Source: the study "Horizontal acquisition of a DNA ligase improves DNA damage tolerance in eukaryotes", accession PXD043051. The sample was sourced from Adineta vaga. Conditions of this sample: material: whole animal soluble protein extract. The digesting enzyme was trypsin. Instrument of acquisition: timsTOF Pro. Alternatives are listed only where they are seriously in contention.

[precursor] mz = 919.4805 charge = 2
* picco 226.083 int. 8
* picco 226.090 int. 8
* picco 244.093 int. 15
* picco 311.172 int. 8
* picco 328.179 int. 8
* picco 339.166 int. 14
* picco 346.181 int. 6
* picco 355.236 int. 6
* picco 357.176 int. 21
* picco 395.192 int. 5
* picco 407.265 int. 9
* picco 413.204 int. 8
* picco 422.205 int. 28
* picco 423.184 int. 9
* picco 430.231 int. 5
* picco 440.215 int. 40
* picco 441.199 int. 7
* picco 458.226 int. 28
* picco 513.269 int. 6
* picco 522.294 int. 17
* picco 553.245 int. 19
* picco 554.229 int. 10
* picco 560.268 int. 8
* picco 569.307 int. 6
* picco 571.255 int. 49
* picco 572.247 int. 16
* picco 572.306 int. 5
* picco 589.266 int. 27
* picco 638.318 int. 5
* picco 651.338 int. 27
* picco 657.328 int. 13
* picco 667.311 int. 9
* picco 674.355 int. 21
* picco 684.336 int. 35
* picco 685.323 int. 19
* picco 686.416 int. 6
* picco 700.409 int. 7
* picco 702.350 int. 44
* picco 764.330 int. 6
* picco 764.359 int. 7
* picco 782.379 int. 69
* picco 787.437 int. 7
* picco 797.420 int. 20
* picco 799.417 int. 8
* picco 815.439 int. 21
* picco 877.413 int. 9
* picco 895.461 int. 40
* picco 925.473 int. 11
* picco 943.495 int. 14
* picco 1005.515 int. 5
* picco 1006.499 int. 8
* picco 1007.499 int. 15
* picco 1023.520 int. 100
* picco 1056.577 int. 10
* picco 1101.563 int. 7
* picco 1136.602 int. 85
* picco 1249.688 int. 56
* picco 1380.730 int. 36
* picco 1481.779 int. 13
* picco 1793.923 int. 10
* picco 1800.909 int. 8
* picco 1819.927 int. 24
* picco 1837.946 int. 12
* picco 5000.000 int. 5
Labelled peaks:
ion	m/z
b2-H2O	226.083
b2	244.093
b3-H2O	339.166
internal LTM	346.181
internal LLQ	355.236
b3	357.176
y3	407.265
a4	430.231
b4-H2O	440.215
b4-NH3	441.199
b4	458.226
y4	522.294
b5-H2O	571.255
b5	589.266
y5	651.338
a6	674.355
b6-H2O	684.336
b6-NH3	685.323
b6	702.350
y6-H2O	764.359
y6	782.379
a7	787.437
b7-H2O	797.420
b7	815.439
y7	895.461
b8	943.495
y8-H2O	1005.515
y8-NH3	1006.499
y8	1023.520
b9	1056.577
y9	1136.602
y10	1249.688
y11	1380.730
y12	1481.779
precursor	1837.946
Ranking:
1. ENLTMLLQIMEDFLK (prob. 0.99)
Formula: C82H136N18O25S2; Monoisotopic mass: 1836.9365 Da; Mass error: +5.4 ppm; Share of listed intensity explained: 76%; Stretches of unproven order: E1-N2, F13-K15